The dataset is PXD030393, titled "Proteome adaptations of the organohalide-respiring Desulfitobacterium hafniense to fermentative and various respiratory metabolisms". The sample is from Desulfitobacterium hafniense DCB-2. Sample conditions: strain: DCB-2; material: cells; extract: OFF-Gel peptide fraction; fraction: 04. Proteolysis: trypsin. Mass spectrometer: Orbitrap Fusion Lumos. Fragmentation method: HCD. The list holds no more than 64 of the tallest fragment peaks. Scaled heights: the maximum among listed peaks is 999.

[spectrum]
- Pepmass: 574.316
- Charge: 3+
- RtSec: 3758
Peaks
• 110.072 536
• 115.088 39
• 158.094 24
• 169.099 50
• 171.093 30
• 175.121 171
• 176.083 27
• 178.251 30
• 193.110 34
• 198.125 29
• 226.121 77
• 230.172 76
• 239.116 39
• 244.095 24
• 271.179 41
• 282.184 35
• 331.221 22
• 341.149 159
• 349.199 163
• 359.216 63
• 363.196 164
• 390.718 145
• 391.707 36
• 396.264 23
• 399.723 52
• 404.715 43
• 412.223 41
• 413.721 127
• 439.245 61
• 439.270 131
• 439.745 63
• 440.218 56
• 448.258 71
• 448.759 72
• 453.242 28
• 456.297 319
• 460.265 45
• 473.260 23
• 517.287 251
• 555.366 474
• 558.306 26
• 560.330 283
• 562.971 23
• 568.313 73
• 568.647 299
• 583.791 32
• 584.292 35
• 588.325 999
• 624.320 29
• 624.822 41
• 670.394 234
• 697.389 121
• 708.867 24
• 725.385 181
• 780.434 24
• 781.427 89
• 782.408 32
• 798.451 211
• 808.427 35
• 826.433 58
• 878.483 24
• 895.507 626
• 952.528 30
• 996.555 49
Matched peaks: 175.121 y1, 456.297 y4, 555.366 y5, 670.394 y6, 798.451 y7, 895.507 y8, 448.258 y8²⁺, 996.555 y9, 359.216 b1, 460.265 b2, 517.287 b3, 588.325 b4, 725.385 b5, 363.196 b5²⁺, 826.433 b6, 413.721 b6²⁺, 583.791 b9²⁺, 158.094 y1-NH3, 271.179 y2-NH3, 439.270 y4-NH3, 781.427 y7-NH3, 878.483 y8-NH3, 439.745 y8-NH3²⁺, 558.306 y10-H2O²⁺, 808.427 b6-H2O, 404.715 b6-H2O²⁺, 453.242 b7-H2O²⁺, 624.320 b10-H2O²⁺, 331.221 a1, 560.330 a4, 697.389 a5, 568.313 p-H2O³⁺, 169.099 internal-PA, 198.125 internal-PQ-CO, 226.121 internal-PQ, 239.116 internal-HT, 244.095 internal-QD, 282.184 internal-PAL, 341.149 internal-PQD, 440.218 internal-PQDV, 110.072 immonium H, 230.172 tag ion, 448.759 y8²⁺ 13C, 584.292 b9²⁺ 13C, 624.822 b10-H2O²⁺ 13C
Top hit: [TMT6plex]-ETGAHTPQDVPALR 99%
Elemental formula: C71[13C]4H122N21[15N]O24; Monoisotopic mass: 1719.9107 Da; Matched intensity: 85%; Bonds covered: 11 of 13; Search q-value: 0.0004; Source protein: Metal dependent phosphohydrolase (Dhaf_4279, B8FUL4); Protein positions: 168-181; Species: Desulfitobacterium hafniense